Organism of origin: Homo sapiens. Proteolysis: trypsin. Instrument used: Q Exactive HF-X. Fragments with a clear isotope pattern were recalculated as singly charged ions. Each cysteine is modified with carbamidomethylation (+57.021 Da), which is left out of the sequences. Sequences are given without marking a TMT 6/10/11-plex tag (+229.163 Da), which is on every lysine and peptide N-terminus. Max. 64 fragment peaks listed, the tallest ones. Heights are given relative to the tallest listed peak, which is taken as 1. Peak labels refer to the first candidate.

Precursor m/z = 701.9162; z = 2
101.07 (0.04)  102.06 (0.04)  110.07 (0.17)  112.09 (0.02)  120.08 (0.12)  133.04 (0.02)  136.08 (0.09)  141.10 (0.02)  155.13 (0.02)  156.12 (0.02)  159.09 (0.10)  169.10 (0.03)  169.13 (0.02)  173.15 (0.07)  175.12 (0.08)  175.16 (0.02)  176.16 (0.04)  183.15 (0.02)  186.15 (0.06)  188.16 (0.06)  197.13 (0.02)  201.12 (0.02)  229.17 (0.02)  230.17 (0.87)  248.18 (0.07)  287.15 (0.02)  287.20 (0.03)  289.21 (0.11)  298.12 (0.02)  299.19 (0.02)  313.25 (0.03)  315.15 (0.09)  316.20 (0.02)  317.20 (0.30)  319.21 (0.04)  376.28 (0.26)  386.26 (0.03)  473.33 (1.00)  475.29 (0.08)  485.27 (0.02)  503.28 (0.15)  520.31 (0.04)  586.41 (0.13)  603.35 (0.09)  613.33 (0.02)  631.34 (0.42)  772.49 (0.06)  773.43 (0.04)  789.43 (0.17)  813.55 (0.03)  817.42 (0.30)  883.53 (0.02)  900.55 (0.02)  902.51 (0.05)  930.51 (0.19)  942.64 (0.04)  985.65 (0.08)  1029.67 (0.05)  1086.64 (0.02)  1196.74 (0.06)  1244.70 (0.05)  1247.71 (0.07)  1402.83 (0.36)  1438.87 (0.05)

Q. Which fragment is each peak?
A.
immonium Q: 101.07
immonium W: 159.09
whole tag: 230.17
internal-WQ-CO: 287.15
a1: 289.21
internal-WQ: 315.15
b1: 317.20
y1: 376.28
y2: 473.33
a2: 475.29
b2-H2O: 485.27
b2: 503.28
y3: 586.41
a3: 603.35
b3-H2O: 613.33
b3: 631.34
y4: 772.49
a4: 789.43
b4: 817.42
y5-NH3: 883.53
y5: 900.55
a5: 902.51
b5: 930.51
y6: 1086.64
p: 1402.83

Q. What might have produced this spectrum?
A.
1. SWQWLPK 99%

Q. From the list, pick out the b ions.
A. b1, b2, b3, b4 and b5.

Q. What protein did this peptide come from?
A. Bromodomain-containing protein 1 (BRD1, O95696), residues 997 to 1003.

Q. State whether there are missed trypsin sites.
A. The peptide contains none.